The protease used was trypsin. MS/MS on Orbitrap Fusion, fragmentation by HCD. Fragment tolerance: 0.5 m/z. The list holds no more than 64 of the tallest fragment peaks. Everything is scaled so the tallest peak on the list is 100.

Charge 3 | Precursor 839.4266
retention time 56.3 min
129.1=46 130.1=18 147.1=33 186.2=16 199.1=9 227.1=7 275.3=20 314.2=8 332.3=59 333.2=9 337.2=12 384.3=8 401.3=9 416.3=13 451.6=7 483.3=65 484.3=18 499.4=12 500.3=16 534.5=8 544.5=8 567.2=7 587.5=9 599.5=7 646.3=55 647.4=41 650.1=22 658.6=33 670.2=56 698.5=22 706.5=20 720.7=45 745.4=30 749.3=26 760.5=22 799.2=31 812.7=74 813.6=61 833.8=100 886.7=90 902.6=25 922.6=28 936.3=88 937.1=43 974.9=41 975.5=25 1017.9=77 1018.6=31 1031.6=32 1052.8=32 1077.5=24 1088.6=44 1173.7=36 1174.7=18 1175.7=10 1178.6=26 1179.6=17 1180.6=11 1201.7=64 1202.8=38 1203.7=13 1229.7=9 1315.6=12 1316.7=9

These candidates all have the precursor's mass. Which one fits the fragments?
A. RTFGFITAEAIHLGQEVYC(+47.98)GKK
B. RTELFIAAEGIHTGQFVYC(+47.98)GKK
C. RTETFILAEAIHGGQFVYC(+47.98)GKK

Selected: B, RTELFIAAEGIHTGQFVYC(+47.98)GKK.

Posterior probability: 90%
Fragment assignments:
* 147.1 = y1
* 275.3 = y2
* 332.3 = y3
* 483.3 = y4
* 646.3 = y5
* 745.4 = y6
* 1077.5 = y9
* 1178.6 = y10
* 1315.6 = y11
* 658.6 = y11^2
* 500.3 = b4
* 760.5 = b6
* 416.3 = b7^2
* 902.6 = b8
* 1031.6 = b9
* 1088.6 = b10
* 1201.7 = b11
* 670.2 = b12^2
* 720.7 = b13^2
* 749.3 = b14^2
* 812.7 = b15^2
* 886.7 = b16^2
* 936.3 = b17^2
* 1017.9 = b18^2
* 314.2 = y3-H2O
* 129.1 = a1 or y1-H2O
* 833.8 = prec-H2O^3
* 484.3 = y4 isotope
* 1179.6 = y10 isotope
* 1202.8 = b11 isotope
* 1316.7 = y11 isotope